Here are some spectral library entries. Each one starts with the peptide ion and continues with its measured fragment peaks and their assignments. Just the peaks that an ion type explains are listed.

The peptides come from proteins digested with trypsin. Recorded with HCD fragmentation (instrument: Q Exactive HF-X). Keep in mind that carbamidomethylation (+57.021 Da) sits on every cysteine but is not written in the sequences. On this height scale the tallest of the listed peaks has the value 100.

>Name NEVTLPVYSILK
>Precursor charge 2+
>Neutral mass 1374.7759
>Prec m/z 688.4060
1) 102.0567 / 8 <immonium E>
2) 129.1045 / 5 <y1-H2O>
3) 147.1151 / 4 <y1>
4) 169.1357 / 4 <PV-CO internal>
5) 197.1311 / 6 <PV internal>
6) 199.1835 / 8 <IL-CO internal>
7) 201.1264 / 8 <VT internal>
8) 216.1010 / 46 <a2>
9) 226.0855 / 24 <b2-H2O>
10) 227.1779 / 3 <IL internal>
11) 244.0962 / 100 <b2>
12) 260.2010 / 4 <y2>
13) 315.1697 / 3 <a3>
14) 325.1554 / 4 <b3-H2O>
15) 326.1379 / 5 <b3-NH3>
16) 343.1658 / 41 <b3>
17) 360.1963 / 8 <PVY internal>
18) 373.2851 / 4 <y3>
19) 410.2572 / 5 <y7++>
20) 426.2043 / 22 <b4-H2O>
21) 427.1913 / 7 <b4-NH3>
22) 444.2144 / 11 <b4>
23) 447.2297 / 8 <PVYS internal>
24) 460.3185 / 9 <y4>
25) 539.2921 / 4 <b5-H2O>
26) 560.3144 / 7 <PVYSI internal>
27) 623.3866 / 10 <y5>
28) 673.4026 / 7 <PVYSIL internal>
29) 819.5088 / 76 <y7>
30) 932.5975 / 16 <y8>
31) 1033.6431 / 48 <y9>
32) 1132.7117 / 24 <y10>
END
Chance of being right: 99%

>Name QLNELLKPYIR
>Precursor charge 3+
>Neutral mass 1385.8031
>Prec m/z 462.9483
1) 101.0728 / 3 <a1>
2) 175.1216 / 11 <y1>
3) 214.1580 / 7 <a2>
4) 215.1420 / 3 <EL-CO internal>
5) 216.1015 / 3 <NE-CO internal>
6) 224.1424 / 5 <b2-H2O>
7) 225.1261 / 6 <b2-NH3>
8) 226.0854 / 3 <NE-H2O internal>
9) 242.1546 / 3 <b2>
10) 242.1894 / 7 <LK internal>
11) 243.1362 / 2 <EL internal>
12) 244.0961 / 12 <NE internal>
13) 261.1263 / 3 <PY internal>
14) 274.6671 / 18 <y4++>
15) 288.2073 / 4 <y2>
16) 330.2021 / 3 <y5-NH3++>
17) 338.1842 / 3 <b3-H2O>
18) 338.7156 / 12 <y5++>
19) 339.1716 / 10 <b3-NH3>
20) 357.1802 / 9 <LNE internal>
21) 395.2604 / 4 <y6++>
22) 451.2722 / 10 <y3>
23) 451.7996 / 7 <y7++>
24) 456.9449 / 23 <parent-H2O+++>
25) 467.2312 / 13 <b4-H2O>
26) 468.2171 / 10 <b4-NH3>
27) 507.3162 / 5 <y8-H2O++>
28) 516.3223 / 6 <y8++>
29) 531.3001 / 3 <y4-NH3>
30) 548.3267 / 100 <y4>
31) 564.8317 / 5 <y9-NH3++>
32) 573.3455 / 14 <y9++>
33) 580.3170 / 19 <b5-H2O>
34) 629.8898 / 4 <y10++>
35) 676.4243 / 17 <y5>
36) 693.4026 / 9 <b6-H2O>
37) 789.5093 / 10 <y6>
END
Chance of being right: 99%